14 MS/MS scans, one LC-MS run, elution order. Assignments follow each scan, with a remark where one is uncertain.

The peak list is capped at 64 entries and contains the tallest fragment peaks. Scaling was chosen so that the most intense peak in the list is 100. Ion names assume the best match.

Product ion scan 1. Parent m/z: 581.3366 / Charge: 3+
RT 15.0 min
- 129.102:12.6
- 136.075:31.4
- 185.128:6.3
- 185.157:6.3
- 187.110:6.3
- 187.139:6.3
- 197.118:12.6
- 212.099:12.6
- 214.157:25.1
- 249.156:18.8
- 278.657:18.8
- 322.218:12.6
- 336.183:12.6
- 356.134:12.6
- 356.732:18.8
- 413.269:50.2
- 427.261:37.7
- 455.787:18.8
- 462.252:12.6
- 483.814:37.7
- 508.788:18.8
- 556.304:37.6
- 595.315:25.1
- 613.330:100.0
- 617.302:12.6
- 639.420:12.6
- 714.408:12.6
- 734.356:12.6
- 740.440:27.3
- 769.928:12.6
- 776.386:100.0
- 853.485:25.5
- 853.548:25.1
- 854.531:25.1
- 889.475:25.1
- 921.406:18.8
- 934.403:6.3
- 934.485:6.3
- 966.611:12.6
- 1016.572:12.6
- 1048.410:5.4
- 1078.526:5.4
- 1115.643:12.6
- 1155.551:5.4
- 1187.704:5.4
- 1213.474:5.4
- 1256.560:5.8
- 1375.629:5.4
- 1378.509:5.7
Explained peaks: 129.102 y1-H2O | 136.075 imm Y | 187.110 y2-NH3 | 278.657 y6++ | 427.261 b8++ | 483.814 b9++ | 556.304 y6 | 595.315 y7-H2O | 613.330 y7 | 740.440 b7 | 769.928 b15++ | 776.386 y8 | 889.475 y9 | 966.611 b9 | 1115.643 y11
Top candidate: RKPTSGILLYGPPGTGK
Reliability: strong
Close rivals: none close
PTMs: none
Matched intensity: 52%
Precursor neutral mass: 1740.988 Da

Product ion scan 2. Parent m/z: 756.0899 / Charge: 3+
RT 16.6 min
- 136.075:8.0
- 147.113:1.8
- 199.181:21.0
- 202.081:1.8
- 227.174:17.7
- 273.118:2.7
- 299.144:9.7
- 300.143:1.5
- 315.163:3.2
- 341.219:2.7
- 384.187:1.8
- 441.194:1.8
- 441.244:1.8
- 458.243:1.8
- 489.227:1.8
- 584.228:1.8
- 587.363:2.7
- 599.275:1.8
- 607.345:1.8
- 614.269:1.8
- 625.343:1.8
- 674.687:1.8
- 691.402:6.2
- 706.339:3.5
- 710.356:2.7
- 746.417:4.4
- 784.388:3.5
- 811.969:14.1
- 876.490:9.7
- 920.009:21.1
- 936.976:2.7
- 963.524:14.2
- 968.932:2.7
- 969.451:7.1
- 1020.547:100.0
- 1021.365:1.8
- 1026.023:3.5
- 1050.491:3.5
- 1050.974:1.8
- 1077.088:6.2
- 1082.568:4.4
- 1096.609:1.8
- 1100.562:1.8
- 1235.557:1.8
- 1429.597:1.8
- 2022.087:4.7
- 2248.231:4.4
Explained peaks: 147.113 y1 | 199.181 a2 | 202.081 internal-NS | 227.174 b2 | 341.219 b3 | 441.244 internal-PSQK | 691.402 y13++ | 746.417 y14-H2O++ | 811.969 y15++ | 876.490 y16++ | 920.009 y17++ | 963.524 y18++ | 1020.547 y19++ | 1077.088 y20++ | 2022.087 y19-H2O
Top candidate: LINSSEIQSVVRPAGQPSQKK
Reliability: strong
Close rivals: none close
PTMs: none
Matched intensity: 71%
Precursor neutral mass: 2265.248 Da

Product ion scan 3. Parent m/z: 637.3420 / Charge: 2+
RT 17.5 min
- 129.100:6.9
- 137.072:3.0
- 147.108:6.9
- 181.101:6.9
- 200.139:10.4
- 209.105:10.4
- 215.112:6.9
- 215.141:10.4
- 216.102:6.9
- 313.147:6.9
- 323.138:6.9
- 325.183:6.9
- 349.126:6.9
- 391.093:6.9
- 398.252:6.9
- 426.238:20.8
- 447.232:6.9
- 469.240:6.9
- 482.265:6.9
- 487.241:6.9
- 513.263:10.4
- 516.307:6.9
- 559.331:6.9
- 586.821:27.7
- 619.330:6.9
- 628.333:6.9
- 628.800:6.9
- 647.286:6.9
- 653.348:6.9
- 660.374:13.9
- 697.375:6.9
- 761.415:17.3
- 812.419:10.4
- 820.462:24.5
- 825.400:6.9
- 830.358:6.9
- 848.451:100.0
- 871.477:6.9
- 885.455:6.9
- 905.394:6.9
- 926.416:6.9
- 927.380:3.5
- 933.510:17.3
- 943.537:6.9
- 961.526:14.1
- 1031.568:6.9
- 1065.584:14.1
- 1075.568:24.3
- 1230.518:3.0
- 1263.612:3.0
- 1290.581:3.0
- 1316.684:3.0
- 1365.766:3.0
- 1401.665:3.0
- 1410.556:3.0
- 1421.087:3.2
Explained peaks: 215.112 y2-NH3 | 313.147 b3 | 426.238 b4 | 513.263 b5 | 586.821 y11++ | 628.333 prec-H2O++ | 660.374 y6 | 761.415 y7 | 848.451 y8 | 943.537 y9-H2O | 961.526 y9 | 1075.568 y10
Top candidate: TPNISTTDLVGR
Reliability: very strong
Close rivals: none close
PTMs: none
Matched intensity: 45%
Precursor neutral mass: 1272.669 Da

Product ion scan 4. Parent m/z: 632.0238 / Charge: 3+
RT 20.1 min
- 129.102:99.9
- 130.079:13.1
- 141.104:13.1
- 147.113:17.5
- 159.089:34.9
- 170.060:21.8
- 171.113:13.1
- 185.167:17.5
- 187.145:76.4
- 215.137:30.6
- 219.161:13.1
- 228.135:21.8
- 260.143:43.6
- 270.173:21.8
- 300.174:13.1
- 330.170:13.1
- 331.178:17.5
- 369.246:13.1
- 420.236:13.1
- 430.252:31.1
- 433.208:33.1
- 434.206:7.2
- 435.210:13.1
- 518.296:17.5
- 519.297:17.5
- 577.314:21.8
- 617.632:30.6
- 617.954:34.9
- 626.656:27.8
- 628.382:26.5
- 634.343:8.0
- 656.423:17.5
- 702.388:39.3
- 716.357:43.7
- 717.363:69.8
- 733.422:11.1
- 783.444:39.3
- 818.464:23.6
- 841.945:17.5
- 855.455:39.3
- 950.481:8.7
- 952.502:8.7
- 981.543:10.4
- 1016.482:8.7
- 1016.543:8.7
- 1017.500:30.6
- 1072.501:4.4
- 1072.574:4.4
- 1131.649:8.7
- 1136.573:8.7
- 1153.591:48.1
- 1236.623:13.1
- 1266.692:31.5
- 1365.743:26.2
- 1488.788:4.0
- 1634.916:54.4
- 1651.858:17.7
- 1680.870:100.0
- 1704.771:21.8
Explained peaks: 129.102 y1-H2O | 147.113 y1 | 228.135 internal-GLG | 260.143 b2 | 331.178 b3 | 369.246 internal-AVVV | 628.382 b6 | 981.543 y10 | 1136.573 y12-NH3 | 1153.591 y12 | 1365.743 y14 | 1634.916 y17
Top candidate: MKAVVVIGDSNGHVGLGIK
Reliability: strong
Close rivals: none close
PTMs: none
Matched intensity: 26%
Precursor neutral mass: 1893.050 Da

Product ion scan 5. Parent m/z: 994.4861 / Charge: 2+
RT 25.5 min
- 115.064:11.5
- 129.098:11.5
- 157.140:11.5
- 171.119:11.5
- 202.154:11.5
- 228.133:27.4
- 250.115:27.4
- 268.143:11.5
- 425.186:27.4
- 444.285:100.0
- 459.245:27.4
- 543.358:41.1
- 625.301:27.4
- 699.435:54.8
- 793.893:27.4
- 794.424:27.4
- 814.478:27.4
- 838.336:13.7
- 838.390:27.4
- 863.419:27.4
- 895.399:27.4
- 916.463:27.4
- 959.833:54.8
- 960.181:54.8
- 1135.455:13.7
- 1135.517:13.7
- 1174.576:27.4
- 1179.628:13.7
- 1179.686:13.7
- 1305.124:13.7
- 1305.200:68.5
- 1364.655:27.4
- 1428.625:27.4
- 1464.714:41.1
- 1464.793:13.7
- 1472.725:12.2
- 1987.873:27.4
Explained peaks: 250.115 a2 | 425.186 b3 | 444.285 y4 | 543.358 y5 | 625.301 b5 | 699.435 y7 | 814.478 y8 | 1428.625 b12-NH3 | 1464.714 y13
Top candidate: NYFVTEQEYDGVVPISK
Reliability: strong
Close rivals: none close
PTMs: none
Matched intensity: 36%
Precursor neutral mass: 1986.958 Da

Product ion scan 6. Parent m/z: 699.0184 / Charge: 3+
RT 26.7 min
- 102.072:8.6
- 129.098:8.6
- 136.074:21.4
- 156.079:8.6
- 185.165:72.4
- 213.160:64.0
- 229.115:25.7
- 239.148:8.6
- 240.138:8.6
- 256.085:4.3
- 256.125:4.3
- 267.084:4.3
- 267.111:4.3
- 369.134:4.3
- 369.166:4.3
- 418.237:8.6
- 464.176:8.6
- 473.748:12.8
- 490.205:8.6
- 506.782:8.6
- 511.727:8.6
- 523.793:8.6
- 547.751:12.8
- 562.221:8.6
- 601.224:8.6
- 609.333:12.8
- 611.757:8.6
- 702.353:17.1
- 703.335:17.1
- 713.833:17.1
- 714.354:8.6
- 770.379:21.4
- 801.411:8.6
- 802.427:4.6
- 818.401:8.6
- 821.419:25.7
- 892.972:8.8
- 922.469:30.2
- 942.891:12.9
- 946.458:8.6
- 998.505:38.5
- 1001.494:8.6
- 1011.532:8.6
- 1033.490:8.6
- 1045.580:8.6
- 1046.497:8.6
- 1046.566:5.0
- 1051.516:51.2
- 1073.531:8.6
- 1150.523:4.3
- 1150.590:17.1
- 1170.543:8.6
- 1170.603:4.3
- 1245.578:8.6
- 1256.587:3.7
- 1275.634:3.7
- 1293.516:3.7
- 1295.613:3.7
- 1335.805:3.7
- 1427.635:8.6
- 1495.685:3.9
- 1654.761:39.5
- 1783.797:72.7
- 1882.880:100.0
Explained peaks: 136.074 imm Y | 185.165 a2 | 213.160 b2 | 229.115 internal-VE | 713.833 y12++ | 770.379 y13++ | 998.505 y17++ | 1295.613 y11 | 1654.761 y14 | 1783.797 y15 | 1882.880 y16
Top candidate: VLVEDIMSLDRGEQYAEK
Reliability: strong
Close rivals: none close
PTMs: none
Matched intensity: 48%
Precursor neutral mass: 2094.033 Da

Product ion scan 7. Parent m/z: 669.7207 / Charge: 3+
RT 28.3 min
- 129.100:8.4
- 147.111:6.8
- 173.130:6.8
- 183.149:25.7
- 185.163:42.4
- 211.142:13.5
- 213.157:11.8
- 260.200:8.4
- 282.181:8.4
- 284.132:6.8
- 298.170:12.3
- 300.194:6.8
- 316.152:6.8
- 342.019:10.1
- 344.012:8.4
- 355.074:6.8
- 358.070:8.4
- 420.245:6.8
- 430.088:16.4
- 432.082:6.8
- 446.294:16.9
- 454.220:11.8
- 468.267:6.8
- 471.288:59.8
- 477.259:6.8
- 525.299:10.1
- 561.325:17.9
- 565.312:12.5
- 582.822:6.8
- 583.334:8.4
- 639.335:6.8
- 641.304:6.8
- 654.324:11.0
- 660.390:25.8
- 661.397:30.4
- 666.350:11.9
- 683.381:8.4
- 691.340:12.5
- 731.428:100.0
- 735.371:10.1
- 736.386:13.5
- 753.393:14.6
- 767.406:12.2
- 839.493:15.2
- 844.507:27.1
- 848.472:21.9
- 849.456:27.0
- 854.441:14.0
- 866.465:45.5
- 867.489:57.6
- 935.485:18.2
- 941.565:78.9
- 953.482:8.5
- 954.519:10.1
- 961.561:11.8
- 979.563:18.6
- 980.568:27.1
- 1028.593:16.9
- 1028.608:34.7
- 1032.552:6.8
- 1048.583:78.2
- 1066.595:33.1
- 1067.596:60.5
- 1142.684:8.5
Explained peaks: 147.111 y1 | 183.149 internal-PL-CO | 185.163 a2 | 211.142 internal-PL | 213.157 b2 | 260.200 y2 | 282.181 b3-H2O | 300.194 b3 | 446.294 y4 | 471.288 y9++ | 561.325 y5 | 565.312 b5 | 660.390 y6 | 666.350 b6 | 731.428 y7 | 735.371 b7-H2O | 753.393 b7 | 844.507 y8 | 848.472 b8-H2O | 849.456 b8-NH3 | 866.465 b8 | 941.565 y9 | 961.561 b9-H2O | 979.563 b9 | 1028.593 y10 | 1048.583 b10-H2O | 1066.595 b10
Top candidate: IVSQHTSLLSPLAVDSVLK
Reliability: very strong
Close rivals: none close
PTMs: none
Matched intensity: 59%
Precursor neutral mass: 2006.140 Da

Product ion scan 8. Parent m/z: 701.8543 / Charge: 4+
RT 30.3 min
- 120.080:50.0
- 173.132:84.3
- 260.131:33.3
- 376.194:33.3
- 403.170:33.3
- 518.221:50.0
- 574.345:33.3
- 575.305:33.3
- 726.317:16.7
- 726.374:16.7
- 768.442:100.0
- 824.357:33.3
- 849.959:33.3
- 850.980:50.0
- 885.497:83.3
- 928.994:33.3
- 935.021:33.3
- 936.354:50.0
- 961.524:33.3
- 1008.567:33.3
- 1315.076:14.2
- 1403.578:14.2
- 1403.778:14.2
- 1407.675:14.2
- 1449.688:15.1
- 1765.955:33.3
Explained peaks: 120.080 imm F | 518.221 b9++ | 768.442 y13++ | 824.357 b15-H2O++ | 849.959 y14++ | 885.497 y15++ | 935.021 y16++ | 936.354 b8
Top candidate: (pyro)-QHQDANMQVAYPTTPANLFHLLRR
Reliability: weak
Close rivals: none close
Precursor neutral mass: 2803.388 Da

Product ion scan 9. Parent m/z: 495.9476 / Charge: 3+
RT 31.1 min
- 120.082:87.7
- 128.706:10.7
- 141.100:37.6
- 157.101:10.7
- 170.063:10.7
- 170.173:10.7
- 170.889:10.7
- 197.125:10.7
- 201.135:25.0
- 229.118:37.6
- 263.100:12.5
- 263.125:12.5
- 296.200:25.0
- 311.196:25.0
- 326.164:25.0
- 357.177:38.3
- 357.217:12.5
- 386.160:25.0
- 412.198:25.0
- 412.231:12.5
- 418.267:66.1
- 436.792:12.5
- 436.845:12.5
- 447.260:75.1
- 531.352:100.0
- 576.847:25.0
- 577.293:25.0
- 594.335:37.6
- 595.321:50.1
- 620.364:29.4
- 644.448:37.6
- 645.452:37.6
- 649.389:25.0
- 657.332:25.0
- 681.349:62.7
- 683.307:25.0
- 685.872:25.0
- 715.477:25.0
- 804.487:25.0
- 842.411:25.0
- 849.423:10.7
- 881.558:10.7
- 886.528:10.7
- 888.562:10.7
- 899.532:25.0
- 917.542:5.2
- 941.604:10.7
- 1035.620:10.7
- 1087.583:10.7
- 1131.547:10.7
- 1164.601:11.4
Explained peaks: 229.118 b2 | 357.177 b3 | 418.267 y4 | 531.352 y5 | 620.364 y13-H2O++ | 657.332 b7 | 715.477 y7 | 842.411 b9 | 899.532 y9-NH3
Top candidate: DIQAAASNALLSIAK
Reliability: very strong
Close rivals: none close
PTMs: none
Matched intensity: 28%
Precursor neutral mass: 1484.821 Da

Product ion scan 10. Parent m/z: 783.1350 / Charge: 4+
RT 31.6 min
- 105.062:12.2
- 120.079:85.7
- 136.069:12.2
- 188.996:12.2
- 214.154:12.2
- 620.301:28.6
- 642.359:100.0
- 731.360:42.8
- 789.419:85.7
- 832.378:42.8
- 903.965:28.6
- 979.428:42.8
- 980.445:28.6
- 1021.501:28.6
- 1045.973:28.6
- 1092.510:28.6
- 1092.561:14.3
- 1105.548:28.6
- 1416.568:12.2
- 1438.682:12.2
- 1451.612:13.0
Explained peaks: 120.079 imm F | 642.359 y6 | 789.419 y7 | 903.965 b15++ | 1021.501 y9 | 1105.548 b20++
Top candidate: C(cam)DLDVRKELYGNIVMSGGTTMFPGIAER
Reliability: weak
Close rivals: none close
Precursor neutral mass: 3128.511 Da

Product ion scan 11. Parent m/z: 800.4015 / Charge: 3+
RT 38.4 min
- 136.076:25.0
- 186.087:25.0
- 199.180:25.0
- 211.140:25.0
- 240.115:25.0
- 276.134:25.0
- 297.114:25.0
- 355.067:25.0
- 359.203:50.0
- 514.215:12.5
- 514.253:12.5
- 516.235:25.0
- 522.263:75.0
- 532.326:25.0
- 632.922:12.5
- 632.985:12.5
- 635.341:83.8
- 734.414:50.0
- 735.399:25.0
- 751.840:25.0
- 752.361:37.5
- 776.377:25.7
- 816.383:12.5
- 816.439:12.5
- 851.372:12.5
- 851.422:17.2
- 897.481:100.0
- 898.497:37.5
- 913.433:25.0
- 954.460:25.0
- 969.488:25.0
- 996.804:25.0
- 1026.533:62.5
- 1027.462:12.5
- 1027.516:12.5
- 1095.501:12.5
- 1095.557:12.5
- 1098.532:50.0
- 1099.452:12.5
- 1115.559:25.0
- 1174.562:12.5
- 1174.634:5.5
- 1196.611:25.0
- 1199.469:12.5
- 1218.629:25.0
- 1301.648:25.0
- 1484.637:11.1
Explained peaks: 136.076 imm Y | 186.087 b2 | 276.134 internal-QF | 359.203 y3 | 514.215 b5 | 522.263 y4 | 635.341 y5 | 734.414 y6 | 897.481 y7 | 969.488 b9 | 1026.533 y8 | 1098.532 b10 | 1301.648 y10
Top candidate: NADNVDKVLEQFEYVLYPSR
Reliability: strong
Close rivals: none close
PTMs: none
Matched intensity: 48%
Precursor neutral mass: 2398.183 Da

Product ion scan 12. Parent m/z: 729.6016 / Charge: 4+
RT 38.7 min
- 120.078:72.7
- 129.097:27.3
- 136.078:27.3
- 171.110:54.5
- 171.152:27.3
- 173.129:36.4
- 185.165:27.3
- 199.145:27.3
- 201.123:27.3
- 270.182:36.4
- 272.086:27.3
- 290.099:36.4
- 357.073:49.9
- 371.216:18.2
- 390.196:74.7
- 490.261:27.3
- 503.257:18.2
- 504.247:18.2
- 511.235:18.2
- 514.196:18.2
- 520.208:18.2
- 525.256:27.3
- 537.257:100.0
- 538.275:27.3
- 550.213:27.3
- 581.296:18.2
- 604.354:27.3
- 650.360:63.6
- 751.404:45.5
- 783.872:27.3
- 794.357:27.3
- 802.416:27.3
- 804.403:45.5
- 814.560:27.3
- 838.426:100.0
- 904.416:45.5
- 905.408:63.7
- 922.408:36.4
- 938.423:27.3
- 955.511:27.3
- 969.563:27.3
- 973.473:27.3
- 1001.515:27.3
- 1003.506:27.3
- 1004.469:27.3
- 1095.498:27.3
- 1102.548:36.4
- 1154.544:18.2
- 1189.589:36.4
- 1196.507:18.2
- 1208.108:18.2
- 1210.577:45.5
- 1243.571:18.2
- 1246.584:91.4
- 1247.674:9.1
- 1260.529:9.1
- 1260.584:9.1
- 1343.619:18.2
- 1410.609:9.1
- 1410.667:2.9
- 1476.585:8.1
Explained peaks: 120.078 imm F | 136.078 imm Y | 171.110 b2 | 270.182 b3 | 272.086 internal-SSD-H2O | 290.099 internal-SSD | 390.196 y3 | 490.261 b5 | 537.257 y4 | 650.360 y5 | 751.404 y6 | 838.426 y7 | 904.416 b9-H2O | 922.408 b9 | 1102.548 y9 | 1154.544 y21-NH3++ | 1189.589 y10 | 1246.584 y11
Top candidate: GIVGYTEDSVVSSDFLGSTYSTIFDQK
Reliability: strong
Close rivals: none close
PTMs: none
Matched intensity: 47%
Precursor neutral mass: 2914.377 Da

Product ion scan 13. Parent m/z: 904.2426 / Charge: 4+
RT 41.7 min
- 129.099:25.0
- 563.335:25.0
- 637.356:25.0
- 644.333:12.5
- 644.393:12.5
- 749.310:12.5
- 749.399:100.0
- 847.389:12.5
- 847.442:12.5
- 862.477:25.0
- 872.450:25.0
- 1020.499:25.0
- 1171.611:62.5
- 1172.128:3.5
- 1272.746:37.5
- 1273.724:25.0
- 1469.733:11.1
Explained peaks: 563.335 y5 | 749.399 y7 | 862.477 y8 | 1171.611 b23++ | 1272.746 y12
Top candidate: ILDSAGQKGTGKWTAINALDLGMPVTLIGEAVFAR
Reliability: weak
Close rivals: none close
Precursor neutral mass: 3612.941 Da

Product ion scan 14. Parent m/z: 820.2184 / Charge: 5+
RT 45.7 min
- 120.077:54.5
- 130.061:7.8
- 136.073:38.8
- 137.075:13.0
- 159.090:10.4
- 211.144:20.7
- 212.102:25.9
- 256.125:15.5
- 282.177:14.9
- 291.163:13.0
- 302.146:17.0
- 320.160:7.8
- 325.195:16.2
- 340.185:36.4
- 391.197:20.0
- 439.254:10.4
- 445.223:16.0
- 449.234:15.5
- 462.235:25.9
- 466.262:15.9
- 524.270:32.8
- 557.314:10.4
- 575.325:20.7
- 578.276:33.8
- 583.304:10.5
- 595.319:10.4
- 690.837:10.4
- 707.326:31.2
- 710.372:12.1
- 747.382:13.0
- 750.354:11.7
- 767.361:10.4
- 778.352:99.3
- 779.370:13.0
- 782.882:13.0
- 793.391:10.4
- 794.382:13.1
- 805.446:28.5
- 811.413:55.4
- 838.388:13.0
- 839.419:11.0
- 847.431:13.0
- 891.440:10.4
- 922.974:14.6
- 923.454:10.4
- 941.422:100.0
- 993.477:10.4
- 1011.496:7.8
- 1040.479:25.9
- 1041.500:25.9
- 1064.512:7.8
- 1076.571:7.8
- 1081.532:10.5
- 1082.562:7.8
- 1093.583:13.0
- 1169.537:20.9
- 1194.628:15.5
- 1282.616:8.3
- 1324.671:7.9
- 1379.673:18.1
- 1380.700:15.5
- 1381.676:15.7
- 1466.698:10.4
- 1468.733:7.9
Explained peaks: 136.073 imm Y | 159.090 imm W | 211.144 internal-PL | 212.102 internal-PN | 291.163 y3 | 302.146 b3-H2O | 320.160 b3 | 340.185 internal-PLE | 391.197 b4 | 439.254 internal-PLEV | 449.234 y5 | 462.235 b5 | 466.262 internal-PLAPS | 524.270 internal-PSPLE | 557.314 b6-H2O | 575.325 b6 | 578.276 y6 | 707.326 y7 | 778.352 y8 | 847.431 b9 | 922.974 y18++ | 941.422 y9 | 993.477 b10-NH3 | 1040.479 y10 | 1064.512 b11-NH3 | 1081.532 b11 | 1169.537 y11 | 1282.616 y12 | 1324.671 b13-NH3 | 1379.673 y13 | 1466.698 y14
Top candidate: ATFAAIGNTYAFLTPNLWAQTPLAPSPLEVYAEEASGSK
Reliability: strong
Close rivals: none close
PTMs: none
Matched intensity: 59%
Precursor neutral mass: 4096.056 Da

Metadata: Sample details: organism: Schwanniomyces etchellsii; strain: CECT 11406; material: yeast cells. Digestion of the proteins employed trypsin. Run on TripleTOF 6600+.